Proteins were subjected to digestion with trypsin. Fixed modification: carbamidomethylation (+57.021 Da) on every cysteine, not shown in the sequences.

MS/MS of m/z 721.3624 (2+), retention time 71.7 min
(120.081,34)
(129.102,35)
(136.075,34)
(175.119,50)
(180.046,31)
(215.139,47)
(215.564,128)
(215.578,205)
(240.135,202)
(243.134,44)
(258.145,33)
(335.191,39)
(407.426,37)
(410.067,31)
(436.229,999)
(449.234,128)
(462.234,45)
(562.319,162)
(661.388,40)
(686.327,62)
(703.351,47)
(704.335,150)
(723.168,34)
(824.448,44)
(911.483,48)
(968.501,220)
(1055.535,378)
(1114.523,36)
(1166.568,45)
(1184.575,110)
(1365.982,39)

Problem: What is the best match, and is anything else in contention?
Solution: GSLESGSYVLNSTK
Reliability: 99%

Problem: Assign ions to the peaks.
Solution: [(129.102, "y1-H2O"), (136.075, "imm(Y)"), (215.139, "internal-LE-CO"), (240.135, "b3-H2O"), (243.134, "internal-LE"), (258.145, "b3"), (335.191, "y3"), (449.234, "y4"), (562.319, "y5"), (661.388, "y6"), (824.448, "y7"), (911.483, "y8"), (968.501, "y9"), (1055.535, "y10"), (1166.568, "y11-H2O"), (1184.575, "y11")]

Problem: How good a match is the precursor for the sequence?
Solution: m/z (calc) = 721.3621; error = +0.4 ppm.

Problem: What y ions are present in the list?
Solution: y3, y4, y5, y6, y7, y8, y9, y10 and y11.

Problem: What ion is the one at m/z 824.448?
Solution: mz=824.448; ion=y7; description=the last 7 residues (YVLNSTK), charge 1+